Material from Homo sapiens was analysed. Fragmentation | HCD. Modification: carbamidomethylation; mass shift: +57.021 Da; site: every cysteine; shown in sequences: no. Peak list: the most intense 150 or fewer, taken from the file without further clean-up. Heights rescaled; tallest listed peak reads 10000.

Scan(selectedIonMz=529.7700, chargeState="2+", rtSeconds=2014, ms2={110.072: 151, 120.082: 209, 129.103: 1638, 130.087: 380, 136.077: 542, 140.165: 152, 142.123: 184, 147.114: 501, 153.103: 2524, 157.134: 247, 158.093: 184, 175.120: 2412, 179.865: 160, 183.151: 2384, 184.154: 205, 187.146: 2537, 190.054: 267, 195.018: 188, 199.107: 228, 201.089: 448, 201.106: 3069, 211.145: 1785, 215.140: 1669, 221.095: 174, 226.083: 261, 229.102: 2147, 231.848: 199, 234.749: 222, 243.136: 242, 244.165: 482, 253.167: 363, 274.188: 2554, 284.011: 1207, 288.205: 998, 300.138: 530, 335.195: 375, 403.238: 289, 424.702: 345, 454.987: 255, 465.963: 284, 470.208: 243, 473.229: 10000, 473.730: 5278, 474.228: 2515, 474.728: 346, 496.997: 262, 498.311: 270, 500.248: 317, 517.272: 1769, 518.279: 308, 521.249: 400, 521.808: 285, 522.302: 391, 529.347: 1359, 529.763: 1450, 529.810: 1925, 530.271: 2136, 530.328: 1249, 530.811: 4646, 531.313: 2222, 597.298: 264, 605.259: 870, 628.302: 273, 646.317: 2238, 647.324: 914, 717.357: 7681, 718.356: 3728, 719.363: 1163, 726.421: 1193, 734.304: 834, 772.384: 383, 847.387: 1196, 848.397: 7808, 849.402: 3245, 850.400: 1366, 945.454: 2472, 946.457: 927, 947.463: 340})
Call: LPMAENEVR (high)
Mods: none; Chemical formula: C44H75N13O15S; Calculated monoisotopic mass: 1057.5226 Da; Matched intensity: 64%; Protein match: Molybdopterin synthase catalytic subunit (MOCS2, O96007); Protein's organism: Homo sapiens; Measured neutral mass: 1057.525 Da
Peak assignments: y1-17 at 158.093, y1 at 175.120, a2 at 183.151, a2 M+1 at 184.154, int AE at 201.089, int PM-28 at 201.106, b2 at 211.145, int PM at 229.102, y2 at 274.188, int PMA at 300.138, y7(2+) at 424.702, y8(2+) at 473.229, y8(2+) M+1 at 473.730, y8(2+) M+2 at 474.228, y8(2+) M+3 at 474.728, y4-17 at 500.248, y4 at 517.272, y4 M+1 at 518.279, y5-18 at 628.302, y5 at 646.317, y5 M+1 at 647.324, y6 at 717.357, y6 M+1 at 718.356, y6 M+2 at 719.363, y7 at 848.397, y7 M+1 at 849.402, y7 M+2 at 850.400, y8 at 945.454, y8 M+1 at 946.457, y8 M+2 at 947.463